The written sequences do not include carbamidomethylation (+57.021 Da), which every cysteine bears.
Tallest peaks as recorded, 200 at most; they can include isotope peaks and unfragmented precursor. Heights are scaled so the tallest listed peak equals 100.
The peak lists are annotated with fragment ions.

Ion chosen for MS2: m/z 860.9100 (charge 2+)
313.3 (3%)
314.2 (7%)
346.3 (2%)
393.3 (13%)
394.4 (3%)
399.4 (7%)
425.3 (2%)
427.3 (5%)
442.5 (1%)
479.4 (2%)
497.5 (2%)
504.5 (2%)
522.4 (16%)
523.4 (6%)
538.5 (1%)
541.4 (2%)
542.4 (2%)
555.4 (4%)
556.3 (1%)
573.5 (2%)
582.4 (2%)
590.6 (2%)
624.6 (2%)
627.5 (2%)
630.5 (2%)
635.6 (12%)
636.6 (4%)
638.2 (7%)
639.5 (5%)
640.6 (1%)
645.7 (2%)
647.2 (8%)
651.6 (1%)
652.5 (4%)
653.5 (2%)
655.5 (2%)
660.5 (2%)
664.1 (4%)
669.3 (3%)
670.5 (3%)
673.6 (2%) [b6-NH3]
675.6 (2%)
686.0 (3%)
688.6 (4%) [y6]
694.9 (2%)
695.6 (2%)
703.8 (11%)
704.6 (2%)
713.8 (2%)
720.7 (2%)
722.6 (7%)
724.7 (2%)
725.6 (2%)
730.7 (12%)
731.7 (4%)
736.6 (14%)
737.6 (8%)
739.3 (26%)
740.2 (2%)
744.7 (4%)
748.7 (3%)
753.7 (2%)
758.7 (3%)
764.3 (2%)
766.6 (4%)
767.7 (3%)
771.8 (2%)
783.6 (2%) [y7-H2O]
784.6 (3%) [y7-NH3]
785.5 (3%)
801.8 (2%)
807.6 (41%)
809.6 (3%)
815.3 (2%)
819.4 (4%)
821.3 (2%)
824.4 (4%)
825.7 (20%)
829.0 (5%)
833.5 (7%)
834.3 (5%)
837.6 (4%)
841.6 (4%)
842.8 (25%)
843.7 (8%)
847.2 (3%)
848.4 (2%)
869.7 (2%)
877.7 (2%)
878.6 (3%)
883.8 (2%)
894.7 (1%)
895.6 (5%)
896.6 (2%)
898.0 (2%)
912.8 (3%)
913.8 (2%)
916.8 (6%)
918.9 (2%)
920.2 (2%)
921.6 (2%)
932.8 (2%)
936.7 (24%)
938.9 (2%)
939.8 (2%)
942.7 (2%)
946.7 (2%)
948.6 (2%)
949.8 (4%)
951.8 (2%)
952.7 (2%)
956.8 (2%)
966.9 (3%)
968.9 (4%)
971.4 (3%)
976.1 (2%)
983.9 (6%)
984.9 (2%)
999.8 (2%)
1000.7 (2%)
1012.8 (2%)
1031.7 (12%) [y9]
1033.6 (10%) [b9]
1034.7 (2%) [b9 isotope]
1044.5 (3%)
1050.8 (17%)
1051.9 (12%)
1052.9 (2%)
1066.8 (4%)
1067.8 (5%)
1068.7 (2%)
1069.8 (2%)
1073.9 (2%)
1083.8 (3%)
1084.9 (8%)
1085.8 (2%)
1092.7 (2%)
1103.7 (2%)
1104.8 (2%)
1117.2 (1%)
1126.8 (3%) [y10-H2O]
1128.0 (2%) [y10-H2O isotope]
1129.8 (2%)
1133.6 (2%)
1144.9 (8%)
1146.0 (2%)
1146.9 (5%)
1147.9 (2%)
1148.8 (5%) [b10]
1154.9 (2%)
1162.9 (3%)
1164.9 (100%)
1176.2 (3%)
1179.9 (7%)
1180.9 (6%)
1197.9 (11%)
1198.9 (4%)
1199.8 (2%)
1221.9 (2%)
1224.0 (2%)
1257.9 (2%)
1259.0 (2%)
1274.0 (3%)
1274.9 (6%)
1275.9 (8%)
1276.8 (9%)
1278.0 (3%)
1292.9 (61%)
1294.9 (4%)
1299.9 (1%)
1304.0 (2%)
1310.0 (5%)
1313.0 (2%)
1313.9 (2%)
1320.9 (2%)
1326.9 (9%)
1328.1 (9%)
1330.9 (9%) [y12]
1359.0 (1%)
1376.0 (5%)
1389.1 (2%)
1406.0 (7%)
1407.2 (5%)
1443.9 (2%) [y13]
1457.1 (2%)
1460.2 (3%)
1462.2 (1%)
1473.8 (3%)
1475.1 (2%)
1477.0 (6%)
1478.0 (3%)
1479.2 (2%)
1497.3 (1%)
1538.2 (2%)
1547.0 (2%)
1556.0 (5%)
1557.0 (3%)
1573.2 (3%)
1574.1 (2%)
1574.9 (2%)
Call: YNIGEIDDIDNLGNR
Certainty: fairly high
Next best: none in contention
Modified residues: none
Formula: C72H113N21O28
Theoretical neutral mass: 1719.8064 Da
Error: -0.5 ppm
Protein match: DNA-directed RNA polymerase subunit beta (rpoB, Q6MRX6)
Precursor neutral mass: 1719.805 Da
Residues the ladder does not order: Y1-N2, G4-I6, D7-I9, N11-R15

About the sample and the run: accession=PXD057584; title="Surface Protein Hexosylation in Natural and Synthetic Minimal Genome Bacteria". The study covers Mycoplasmoides genitalium G37 and Mycoplasma mycoides subsp. capri str. GM12. Sample conditions: strain: JCVI-Syn3A; material: membrane-enriched cell fraction; genotype: synthetic minimal genome; medium: SP4 medium with 3 mg/mL maltose; time: stationary phase; extract: trypsin/Lys-C digest, C18 cleanup. Protein digestion was performed with trypsin. Which instrument? LTQ Orbitrap Velos Pro. MS2 resolution: low (0.5 m/z tolerance).